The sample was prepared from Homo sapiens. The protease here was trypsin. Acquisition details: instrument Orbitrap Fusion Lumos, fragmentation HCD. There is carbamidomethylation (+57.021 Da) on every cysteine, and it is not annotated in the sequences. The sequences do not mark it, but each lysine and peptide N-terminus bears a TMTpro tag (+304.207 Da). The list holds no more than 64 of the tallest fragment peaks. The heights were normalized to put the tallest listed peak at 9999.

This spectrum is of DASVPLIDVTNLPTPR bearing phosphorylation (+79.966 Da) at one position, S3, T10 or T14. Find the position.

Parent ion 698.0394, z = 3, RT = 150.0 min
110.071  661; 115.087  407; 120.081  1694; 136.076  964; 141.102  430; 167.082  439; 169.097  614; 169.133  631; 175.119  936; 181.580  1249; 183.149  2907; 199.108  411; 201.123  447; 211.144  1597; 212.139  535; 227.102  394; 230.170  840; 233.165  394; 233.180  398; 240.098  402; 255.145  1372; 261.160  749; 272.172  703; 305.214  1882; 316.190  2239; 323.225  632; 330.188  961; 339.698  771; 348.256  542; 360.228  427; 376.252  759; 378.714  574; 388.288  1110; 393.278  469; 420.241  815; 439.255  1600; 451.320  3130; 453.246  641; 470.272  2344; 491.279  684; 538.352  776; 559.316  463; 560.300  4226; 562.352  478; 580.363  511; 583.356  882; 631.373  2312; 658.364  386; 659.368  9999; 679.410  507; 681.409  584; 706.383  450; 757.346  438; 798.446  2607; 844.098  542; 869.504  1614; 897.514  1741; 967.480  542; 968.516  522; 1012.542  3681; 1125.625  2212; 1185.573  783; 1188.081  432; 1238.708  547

Site: S3. Peptide: DAS[Phospho]VPLIDVTNLPTPR. y7 at 798.446, y9 at 1012.542 and y10 at 1125.625 can be matched with the modification on S3, but not with it on T10. y4 at 470.272, y7 at 798.446 and y9 at 1012.542 can be matched with the modification on S3, but not with it on T14.

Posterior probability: 99%
Marked peaks: 175.119 y1 +R, 272.172 y2 +P, 470.272 y4 +PT, 583.356 y5 +L, 798.446 y7 +TN, 897.514 y8 +V, 1012.542 y9 +D, 1125.625 y10 +I, 1238.708 y11 +L, 420.241 b1 +D, 491.279 b2 +A, 757.346 b4 +S[Phospho]V, 967.480 b6 +PL, 255.145 y2-NH3, 453.246 y4-NH3, 560.300 b3-H3PO4, 659.368 b4-H3PO4, 869.504 b6-H3PO4, 183.149 int PL-CO, 199.108 int PT, 201.123 int VT, 211.144 int PL, 439.255 int PLID, 305.214 cleaved tag